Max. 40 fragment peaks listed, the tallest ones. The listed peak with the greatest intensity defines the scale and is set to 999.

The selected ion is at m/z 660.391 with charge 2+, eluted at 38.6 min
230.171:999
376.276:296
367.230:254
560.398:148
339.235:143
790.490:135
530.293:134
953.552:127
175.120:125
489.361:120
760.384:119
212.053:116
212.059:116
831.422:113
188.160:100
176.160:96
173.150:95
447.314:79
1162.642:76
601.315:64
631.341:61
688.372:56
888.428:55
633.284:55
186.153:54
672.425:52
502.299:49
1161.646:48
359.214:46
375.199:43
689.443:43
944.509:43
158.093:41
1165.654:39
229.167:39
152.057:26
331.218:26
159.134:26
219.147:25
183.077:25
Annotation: 230.171 (intact tag) | 339.235 (a1) | 367.230 (b1) | 376.276 (y1) | 489.361 (y2) | 502.299 (a2) | 530.293 (b2) | 560.398 (y3) | 631.341 (b3) | 689.443 (y4) | 760.384 (b4) | 790.490 (y5) | 831.422 (b5) | 944.509 (b6) | 953.552 (y6)
Rank 1: [TMT6plex]-HYTEAIK[TMT6plex]
Confidence in the match: high, 99%
Modified residues: a TMT 6/10/11-plex tag on the N-terminus and a TMT 6/10/11-plex tag on K7
Matched intensity: 65%
Bonds covered: 6 of 6
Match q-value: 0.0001
Source protein: Stress-induced-phosphoprotein 1 (Stip1, Q60864)
Location: 382-388
Taxon: Mus musculus

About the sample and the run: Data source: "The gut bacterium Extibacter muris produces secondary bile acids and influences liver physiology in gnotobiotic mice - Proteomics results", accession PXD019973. Source organism: Mus musculus. Experimental condition: material: liver. Enzymatic digestion was performed using trypsin. Spectra were acquired on Q Exactive HF.